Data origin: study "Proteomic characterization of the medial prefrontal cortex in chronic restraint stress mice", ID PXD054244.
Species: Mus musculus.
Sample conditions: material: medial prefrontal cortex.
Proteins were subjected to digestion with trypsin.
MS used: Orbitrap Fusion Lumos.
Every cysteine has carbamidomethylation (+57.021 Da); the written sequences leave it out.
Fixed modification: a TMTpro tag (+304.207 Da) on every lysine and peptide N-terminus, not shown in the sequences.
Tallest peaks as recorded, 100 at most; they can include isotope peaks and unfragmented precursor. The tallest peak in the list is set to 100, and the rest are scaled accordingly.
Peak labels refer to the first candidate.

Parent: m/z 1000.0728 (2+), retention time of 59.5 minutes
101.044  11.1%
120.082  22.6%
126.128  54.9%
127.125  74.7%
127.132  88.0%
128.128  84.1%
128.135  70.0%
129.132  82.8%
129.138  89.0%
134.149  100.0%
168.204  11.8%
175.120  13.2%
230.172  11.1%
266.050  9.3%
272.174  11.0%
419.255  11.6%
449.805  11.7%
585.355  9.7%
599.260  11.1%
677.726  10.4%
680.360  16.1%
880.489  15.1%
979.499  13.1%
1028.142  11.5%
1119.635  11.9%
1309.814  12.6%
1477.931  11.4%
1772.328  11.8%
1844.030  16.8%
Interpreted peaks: y1 175.120, y9 1119.635, b1 419.255, b3 680.360, b5 880.489, imm F 120.082, tag reporter 126.128, tag reporter 127.125, tag reporter 127.132, tag reporter 128.128, tag reporter 128.135, tag reporter 129.132, tag reporter 129.138, tag reporter 134.149
Candidate sequences:
1) NFNVTVLTEELIFR | 90%
Mods: only the fixed ones; Molecular formula: C86[13C]7H148N20[15N]2O26; Calculated mass: 1998.1111 Da; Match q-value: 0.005; Precursor neutral mass: 1998.131 Da; Order not fixed by the main ion series: F2-N3, V4-T5, V6-F13